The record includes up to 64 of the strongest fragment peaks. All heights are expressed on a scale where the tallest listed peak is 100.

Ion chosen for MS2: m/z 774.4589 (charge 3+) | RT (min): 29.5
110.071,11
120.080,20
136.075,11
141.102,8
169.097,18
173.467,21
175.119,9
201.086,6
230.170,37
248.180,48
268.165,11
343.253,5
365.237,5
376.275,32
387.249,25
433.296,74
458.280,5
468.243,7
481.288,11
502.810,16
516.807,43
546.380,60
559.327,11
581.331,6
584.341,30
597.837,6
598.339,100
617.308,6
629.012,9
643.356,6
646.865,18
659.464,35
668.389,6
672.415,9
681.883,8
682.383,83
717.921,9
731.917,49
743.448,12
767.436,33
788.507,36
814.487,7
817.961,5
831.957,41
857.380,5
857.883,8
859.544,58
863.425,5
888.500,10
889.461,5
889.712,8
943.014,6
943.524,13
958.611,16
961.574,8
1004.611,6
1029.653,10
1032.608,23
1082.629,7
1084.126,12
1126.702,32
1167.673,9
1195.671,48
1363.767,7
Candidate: [TMT6plex]-AK[TMT6plex]DTSAYPAVAELLGK[TMT6plex] [0.99]
Modifications: a TMT 6/10/11-plex tag on the N-terminus, a TMT 6/10/11-plex tag on K2 and a TMT 6/10/11-plex tag on K16; Mass error: -2.7 ppm; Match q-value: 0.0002; Neutral mass: 2320.355 Da
Peak labels:
m/z 136.075: immonium Y
m/z 141.102: internal-PA-28
m/z 169.097: internal-PA
m/z 201.086: internal-AE
m/z 230.170: tag ion
m/z 268.165: internal-PAV
m/z 376.275: y1
m/z 387.249: b3^2
m/z 433.296: y2
m/z 468.243: internal-PAVAE
m/z 481.288: b5^2
m/z 516.807: b6^2
m/z 546.380: y3
m/z 581.331: internal-PAVAEL
m/z 598.339: b7^2
m/z 646.865: b8^2
m/z 659.464: y4
m/z 682.383: b9^2
m/z 731.917: b10^2
m/z 767.436: b11^2
m/z 788.507: y5
m/z 831.957: b12^2
m/z 859.544: y6
m/z 888.500: b13^2
m/z 958.611: y7
m/z 961.574: b5
m/z 1004.611: a6
m/z 1029.653: y8
m/z 1032.608: b6
m/z 1126.702: y9
m/z 1167.673: a7
m/z 1195.671: b7
m/z 1363.767: b9

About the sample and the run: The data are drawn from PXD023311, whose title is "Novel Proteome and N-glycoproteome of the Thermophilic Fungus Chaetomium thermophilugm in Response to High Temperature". Sample: Thermochaetoides thermophila. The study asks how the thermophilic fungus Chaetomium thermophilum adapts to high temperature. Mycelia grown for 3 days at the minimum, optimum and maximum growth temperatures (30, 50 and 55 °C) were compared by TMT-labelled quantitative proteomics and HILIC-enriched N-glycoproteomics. Experimental condition: strain: CGMCC 3.17990; material: mycelium; medium: CCM medium; time: 3 days growth; temperature: 30, 50 and 55 °C mixed in one TMT set; fraction: 15. Cleaved with trypsin. Instrument and fragmentation method: Q Exactive Plus, HCD.